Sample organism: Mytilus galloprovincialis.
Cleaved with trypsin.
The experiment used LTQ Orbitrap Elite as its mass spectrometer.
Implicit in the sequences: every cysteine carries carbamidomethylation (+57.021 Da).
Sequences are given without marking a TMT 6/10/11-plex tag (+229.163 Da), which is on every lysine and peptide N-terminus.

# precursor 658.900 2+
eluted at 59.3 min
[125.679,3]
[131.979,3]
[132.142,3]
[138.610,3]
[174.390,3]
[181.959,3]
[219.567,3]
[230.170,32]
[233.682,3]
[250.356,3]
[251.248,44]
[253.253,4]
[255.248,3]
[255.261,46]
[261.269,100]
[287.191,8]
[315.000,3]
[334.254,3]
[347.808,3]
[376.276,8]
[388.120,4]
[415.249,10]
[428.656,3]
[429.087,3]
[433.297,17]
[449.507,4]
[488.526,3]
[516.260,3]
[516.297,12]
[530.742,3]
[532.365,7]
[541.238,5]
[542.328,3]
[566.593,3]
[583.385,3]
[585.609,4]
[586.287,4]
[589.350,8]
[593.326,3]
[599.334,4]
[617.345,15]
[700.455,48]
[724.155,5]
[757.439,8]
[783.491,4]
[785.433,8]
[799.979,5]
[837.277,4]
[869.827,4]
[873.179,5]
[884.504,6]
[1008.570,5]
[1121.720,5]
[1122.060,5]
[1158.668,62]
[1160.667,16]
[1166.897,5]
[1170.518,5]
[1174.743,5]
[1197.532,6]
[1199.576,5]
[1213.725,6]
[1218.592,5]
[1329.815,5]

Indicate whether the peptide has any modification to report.
No reportable modification.

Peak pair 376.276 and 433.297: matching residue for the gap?
Difference 57.021, in line with glycine (G) (residue mass 57.021).

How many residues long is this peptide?
9 residues.

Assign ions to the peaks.
376.276 (y1 +K), 433.297 (y2 +G), 532.365 (y3 +V), 700.455 (y5 +PA), 287.191 (b1 +G), 415.249 (b2 +Q), 516.297 (b3 +T), 617.345 (b4 +T), 785.433 (b6 +PA), 884.504 (b7 +V), 783.491 (y6-H2O), 599.334 (b4-H2O), 589.350 (a4), 757.439 (a6), 230.170 (intact tag)

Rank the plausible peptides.
GQTTPAVGK
ID confidence: very strong